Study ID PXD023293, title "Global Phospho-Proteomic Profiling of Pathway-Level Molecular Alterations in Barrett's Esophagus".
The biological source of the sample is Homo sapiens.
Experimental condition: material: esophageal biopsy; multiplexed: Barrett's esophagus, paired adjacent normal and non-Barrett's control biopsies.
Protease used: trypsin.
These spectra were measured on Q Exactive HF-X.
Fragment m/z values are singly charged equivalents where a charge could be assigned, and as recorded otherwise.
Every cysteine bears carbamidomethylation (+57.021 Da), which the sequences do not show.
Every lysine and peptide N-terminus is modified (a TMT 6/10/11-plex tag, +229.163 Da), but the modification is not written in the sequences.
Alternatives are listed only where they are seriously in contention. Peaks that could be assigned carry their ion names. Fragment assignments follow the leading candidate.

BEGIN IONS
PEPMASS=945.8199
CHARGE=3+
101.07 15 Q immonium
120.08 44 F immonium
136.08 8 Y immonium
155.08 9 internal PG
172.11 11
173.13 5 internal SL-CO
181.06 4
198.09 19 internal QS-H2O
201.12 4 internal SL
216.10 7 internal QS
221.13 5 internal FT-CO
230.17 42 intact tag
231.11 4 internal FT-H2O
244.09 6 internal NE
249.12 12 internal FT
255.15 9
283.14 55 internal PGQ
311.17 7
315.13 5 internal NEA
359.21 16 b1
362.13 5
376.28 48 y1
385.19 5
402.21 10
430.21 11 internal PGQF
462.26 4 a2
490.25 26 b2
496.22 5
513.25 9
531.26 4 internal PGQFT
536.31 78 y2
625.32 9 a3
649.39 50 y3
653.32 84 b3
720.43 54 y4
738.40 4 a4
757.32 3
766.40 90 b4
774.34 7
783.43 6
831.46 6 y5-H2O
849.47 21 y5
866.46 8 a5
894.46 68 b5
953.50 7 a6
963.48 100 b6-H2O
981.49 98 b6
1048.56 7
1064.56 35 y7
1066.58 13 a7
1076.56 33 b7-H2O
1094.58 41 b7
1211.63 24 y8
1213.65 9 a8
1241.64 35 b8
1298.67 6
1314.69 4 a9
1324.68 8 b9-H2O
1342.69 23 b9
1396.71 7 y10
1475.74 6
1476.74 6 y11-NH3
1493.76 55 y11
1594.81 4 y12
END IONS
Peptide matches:
  EMYLQSLFTPGQFTNEALCK [99%]
Theoretical neutral mass: 2834.4389 Da
Precursor mass error: -0.4 ppm
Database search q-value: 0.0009
Protein match: Nuclear pore complex protein Nup160 (NUP160, Q12769)
Position in protein: 455-474
Order taken from the database: G11-Q12, T14-N15